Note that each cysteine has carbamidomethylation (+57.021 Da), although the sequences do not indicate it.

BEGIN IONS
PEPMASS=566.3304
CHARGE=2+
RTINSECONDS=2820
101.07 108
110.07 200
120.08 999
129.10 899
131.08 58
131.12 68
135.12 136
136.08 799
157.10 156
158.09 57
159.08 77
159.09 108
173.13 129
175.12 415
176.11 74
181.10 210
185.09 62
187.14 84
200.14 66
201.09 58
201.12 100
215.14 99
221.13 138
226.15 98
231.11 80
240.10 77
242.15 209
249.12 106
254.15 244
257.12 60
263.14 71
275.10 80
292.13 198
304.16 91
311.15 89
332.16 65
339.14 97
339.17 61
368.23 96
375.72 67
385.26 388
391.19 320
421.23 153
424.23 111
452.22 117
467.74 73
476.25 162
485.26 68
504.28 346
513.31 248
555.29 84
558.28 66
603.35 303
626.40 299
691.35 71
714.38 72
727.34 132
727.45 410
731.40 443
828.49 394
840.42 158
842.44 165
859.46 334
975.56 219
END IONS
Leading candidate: GVFTTLQPLR
Est. probability: 99%
PTMs: none; Elemental formula: C52H86N14O14; Monoisotopic mass: 1130.6448 Da; Protein's organism: Mus musculus; Neutral mass: 1130.646 Da; Peptide ends: one end was not made by the enzyme
Fragment annotation: 101.07 = imm(Q) | 120.08 = imm(F) | 129.10 = a2 | 157.10 = b2 | 158.09 = y1-NH3 | 175.12 = y1 | 304.16 = b3 | 368.23 = y3-NH3 | 385.26 = y3 | 513.31 = y4 | 626.40 = y5 | 727.45 = y6 | 828.49 = y7 | 975.56 = y8

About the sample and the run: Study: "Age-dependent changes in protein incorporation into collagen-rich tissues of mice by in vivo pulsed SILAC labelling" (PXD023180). Biological source: Mus musculus. Experimental condition: treatment: pulsed SILAC heavy lysine diet. Digestion protease: trypsin. Peptide fragmentation: HCD.